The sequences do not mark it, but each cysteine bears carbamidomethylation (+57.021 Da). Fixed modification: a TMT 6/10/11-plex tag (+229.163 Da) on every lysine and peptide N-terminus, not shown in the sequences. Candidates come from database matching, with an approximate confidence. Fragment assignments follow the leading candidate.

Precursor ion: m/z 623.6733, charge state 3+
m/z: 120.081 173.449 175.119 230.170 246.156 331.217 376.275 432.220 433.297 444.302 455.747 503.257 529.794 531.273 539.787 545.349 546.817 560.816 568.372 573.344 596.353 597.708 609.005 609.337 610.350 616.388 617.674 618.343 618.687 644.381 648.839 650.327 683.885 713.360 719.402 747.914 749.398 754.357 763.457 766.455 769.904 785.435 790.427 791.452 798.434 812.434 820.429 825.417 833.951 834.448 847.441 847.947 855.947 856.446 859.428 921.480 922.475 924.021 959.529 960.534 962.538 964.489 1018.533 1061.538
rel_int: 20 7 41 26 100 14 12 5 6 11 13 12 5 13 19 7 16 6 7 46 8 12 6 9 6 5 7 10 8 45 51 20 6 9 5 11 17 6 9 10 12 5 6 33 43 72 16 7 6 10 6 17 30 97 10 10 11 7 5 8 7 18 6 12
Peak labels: no ion series assigned
Possible sequences: unknown

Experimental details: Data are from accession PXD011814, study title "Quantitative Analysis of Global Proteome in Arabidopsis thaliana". In terms of species, the sample is from Arabidopsis thaliana. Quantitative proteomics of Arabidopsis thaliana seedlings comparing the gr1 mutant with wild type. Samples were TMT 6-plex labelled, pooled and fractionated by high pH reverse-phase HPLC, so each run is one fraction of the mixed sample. Sample conditions: material: seedling. Protease used: trypsin. The instrument in this experiment was Q Exactive; ions were fragmented by HCD.